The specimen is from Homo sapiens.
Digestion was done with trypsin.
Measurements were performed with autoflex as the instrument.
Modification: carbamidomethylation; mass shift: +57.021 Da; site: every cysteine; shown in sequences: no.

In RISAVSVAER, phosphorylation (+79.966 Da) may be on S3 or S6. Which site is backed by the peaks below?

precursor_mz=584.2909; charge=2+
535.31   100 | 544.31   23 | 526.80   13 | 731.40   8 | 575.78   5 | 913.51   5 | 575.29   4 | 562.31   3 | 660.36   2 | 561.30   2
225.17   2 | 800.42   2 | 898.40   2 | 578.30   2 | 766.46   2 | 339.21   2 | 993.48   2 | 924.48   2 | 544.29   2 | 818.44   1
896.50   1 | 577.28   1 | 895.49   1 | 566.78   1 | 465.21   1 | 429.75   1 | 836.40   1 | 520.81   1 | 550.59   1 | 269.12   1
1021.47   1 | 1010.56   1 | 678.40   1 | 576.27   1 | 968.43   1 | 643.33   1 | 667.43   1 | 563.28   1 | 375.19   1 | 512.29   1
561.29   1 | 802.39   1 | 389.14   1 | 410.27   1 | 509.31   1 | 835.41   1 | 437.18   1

Ion(s) y5 at 561.30, y6 at 660.36 and y7 at 731.40: match for S3, no match for S6. S3 is the modified position, so the peptide reads RIS[Phospho]AVSVAER.

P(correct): 0.99
Annotated peaks:
b3-H3PO4 339.21
y3 375.19
b3 437.18
b5-H3PO4 509.31
p-H3PO4++ 535.31
y5 561.30
p-H2O++ 575.29
p-NH3++ 575.78
y6-NH3 643.33
y6 660.36
y7 731.40
b8-H3PO4 766.46
y8-H3PO4 800.42
b9-H3PO4 895.49
b9-H3PO4 iso1 896.50
y8 898.40
y9-H3PO4 913.51
b9 993.48